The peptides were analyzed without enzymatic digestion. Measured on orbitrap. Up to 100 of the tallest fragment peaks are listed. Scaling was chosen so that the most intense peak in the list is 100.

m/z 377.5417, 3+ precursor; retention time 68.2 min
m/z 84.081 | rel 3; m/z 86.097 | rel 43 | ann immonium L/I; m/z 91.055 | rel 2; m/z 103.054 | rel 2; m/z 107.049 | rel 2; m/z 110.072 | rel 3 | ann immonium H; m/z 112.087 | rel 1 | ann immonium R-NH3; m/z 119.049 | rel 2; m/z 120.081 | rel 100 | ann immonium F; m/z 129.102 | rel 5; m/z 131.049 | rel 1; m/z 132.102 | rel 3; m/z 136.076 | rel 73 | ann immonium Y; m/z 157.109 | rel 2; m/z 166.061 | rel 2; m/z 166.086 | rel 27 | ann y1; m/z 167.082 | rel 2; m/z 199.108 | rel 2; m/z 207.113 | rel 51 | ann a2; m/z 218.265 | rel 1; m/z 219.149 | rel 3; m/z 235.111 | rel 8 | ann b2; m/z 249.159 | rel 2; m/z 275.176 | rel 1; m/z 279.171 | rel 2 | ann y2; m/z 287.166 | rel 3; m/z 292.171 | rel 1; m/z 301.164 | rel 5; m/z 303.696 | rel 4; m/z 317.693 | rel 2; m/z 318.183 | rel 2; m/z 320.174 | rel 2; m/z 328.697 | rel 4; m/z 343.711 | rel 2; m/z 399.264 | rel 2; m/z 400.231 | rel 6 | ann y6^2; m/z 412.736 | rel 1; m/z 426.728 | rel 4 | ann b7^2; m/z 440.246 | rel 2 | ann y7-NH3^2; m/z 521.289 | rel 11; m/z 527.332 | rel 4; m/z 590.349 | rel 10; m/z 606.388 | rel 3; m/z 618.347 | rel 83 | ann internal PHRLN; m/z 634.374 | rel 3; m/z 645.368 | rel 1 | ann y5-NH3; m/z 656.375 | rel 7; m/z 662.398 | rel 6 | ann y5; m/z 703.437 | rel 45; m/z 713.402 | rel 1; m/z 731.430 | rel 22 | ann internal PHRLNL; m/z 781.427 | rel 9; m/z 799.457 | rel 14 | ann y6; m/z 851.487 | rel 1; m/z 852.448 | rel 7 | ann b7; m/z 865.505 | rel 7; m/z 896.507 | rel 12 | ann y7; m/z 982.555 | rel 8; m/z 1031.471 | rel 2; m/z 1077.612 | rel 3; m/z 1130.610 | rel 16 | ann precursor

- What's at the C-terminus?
  Phenylalanine (F).

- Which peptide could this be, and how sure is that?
  AYPHRLNLF
Confidence: high

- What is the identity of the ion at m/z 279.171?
  The ion y2 gives the peak at m/z 279.171; it corresponds to the last 2 residues (LF), charge 1+.

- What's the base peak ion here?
  The signal at m/z 120.081 corresponds to immonium F, namely the immonium ion of phenylalanine.

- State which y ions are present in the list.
  y1, y2, y5, y6 and y7.

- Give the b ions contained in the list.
  b2 and b7.